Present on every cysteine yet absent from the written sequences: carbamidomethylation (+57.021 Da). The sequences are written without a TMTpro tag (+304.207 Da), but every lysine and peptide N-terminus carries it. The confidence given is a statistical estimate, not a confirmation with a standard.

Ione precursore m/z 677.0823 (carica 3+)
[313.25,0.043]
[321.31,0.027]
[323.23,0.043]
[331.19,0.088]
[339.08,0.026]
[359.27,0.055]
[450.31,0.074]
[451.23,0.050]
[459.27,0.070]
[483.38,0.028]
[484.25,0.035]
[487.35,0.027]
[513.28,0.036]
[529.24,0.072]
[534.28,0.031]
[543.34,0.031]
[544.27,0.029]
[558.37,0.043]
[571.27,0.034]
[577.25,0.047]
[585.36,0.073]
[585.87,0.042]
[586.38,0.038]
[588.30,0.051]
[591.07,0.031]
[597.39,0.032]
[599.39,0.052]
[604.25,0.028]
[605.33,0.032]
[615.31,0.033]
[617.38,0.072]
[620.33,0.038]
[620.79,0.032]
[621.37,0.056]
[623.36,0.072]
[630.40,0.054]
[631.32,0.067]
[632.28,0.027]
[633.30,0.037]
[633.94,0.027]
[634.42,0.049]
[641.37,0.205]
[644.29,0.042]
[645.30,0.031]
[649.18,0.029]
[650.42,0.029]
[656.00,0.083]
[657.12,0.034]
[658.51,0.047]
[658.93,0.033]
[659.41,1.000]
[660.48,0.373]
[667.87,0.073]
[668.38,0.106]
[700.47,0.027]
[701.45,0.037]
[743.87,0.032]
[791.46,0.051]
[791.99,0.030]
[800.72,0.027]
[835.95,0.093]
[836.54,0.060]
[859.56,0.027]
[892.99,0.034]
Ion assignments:
359.27,y3
588.30,b3
630.40,y6
641.37,b4-H2O
656.00,b11-H2O²⁺
659.41,b4
660.48,b4 M+1
701.45,y7
835.95,b15²⁺
859.56,y9
Possible peptides:
* AVLAGDLILSAASIALAR [confident]
Modified residues: only the fixed ones | Elemental formula: C85[13C]7H162N22[15N]2O26 | Monoisotopic mass: 2028.2268 Da | Share of listed intensity explained: 46% | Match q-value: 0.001 | Protein match: All trans-polyprenyl-diphosphate synthase PDSS1 (PDSS1, Q5T2R2) | Species: Homo sapiens | Residues whose order the peaks leave open: A1-L3, G5-L9, S10-A11, S13-A15, L16-R18

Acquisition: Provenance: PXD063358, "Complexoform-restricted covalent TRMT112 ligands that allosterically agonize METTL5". The sample was obtained from Homo sapiens. Conditions of this sample: strain: Ramos; material: cells; extract: streptavidin enrichment of probe-labelled proteins (protein-directed ABPP); method: TMT multiplex, MS3, Orbitrap; multiplexed conditions: DMSO or competitors FWG-1A, FWG-1B, FWG-2A, FWG-2B (50 µM, 3 h) followed by alkyne probes FWG-3A, FWG-3B, FWG-4A, FWG-4B (10 µM, 1 h); fraction: 01. Protease for the digest: trypsin. Fragmentation by CID. MS2 resolution: low (0.5 m/z tolerance).